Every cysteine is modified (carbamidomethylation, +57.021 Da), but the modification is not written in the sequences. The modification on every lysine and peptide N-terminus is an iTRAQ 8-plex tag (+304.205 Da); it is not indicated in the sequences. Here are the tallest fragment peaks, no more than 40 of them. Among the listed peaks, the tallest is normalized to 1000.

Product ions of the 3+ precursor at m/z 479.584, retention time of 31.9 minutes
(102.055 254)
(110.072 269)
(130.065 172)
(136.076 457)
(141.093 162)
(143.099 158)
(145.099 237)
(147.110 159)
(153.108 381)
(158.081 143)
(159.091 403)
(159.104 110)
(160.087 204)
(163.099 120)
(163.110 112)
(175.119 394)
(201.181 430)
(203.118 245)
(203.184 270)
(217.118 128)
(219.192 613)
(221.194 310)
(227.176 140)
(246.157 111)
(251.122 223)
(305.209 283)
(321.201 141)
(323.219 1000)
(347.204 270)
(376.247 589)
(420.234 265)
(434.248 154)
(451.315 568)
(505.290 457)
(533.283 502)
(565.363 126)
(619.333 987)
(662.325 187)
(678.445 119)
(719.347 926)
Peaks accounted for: y1 = 175.119; y2 = 246.157; y3 = 347.204; y4 = 533.283; y5 = 662.325; y6 = 719.347; b1 = 376.247; b2 = 505.290; b3 = 619.333; imm. E = 102.055; imm. W = 159.091
Call: AENVGEWTAR [0.99]
Modified residues: only the fixed ones | Chemical formula: C55[13C]7H97N18[15N]O20 | Calculated mass: 1435.7362 Da | Share of listed intensity explained: 40% | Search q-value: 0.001 | Protein match: Uncharacterized protein (C7M84_024342, A0A3R7QXX3) | Taxon: Penaeus vannamei | Measured neutral mass: 1435.730 Da | Order not shown by the fragments: none

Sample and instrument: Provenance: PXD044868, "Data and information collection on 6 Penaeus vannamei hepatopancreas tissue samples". Source organism: Penaeus vannamei. Cleavage enzyme: trypsin. Instrument for these spectra: Q Exactive HF.